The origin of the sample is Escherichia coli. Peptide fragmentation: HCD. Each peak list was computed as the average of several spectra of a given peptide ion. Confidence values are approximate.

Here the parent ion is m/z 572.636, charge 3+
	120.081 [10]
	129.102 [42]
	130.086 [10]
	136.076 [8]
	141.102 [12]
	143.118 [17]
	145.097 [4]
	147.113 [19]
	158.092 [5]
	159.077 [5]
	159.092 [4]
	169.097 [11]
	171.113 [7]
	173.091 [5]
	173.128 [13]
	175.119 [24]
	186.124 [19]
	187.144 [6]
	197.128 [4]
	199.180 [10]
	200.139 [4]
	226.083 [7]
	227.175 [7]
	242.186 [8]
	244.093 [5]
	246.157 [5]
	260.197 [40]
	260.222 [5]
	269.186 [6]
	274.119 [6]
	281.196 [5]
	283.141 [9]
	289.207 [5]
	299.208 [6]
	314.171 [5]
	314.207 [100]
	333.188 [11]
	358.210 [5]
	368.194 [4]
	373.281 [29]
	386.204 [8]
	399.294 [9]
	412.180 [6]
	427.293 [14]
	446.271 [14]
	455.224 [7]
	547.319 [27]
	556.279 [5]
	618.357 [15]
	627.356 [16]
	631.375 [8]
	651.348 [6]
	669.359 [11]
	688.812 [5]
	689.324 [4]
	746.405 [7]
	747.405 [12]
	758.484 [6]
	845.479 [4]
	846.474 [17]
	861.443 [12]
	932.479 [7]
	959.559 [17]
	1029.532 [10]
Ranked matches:
- TGGGLTSLPANEATLSAR 0.99
Mods: none
Bond coverage: 12 of 17
Protein match: Arginine N-succinyltransferase (astA, P0AE37)
Protein positions: 22-39
Taxon: Escherichia coli
Residues the ladder does not order: T1-G2, G3-L5, T6-L8
Annotated peaks:
158.092 → y1-NH3
159.077 → b2
175.119 → y1
246.157 → y2
283.141 → internal-PAN
333.188 → y3
358.210 → a5
368.194 → b5-H2O
386.204 → b5
412.180 → internal-PANE
446.271 → y4
547.319 → y5
618.357 → y6
669.359 → b8-H2O
747.405 → y7
861.443 → y8
932.479 → y9
1029.532 → y10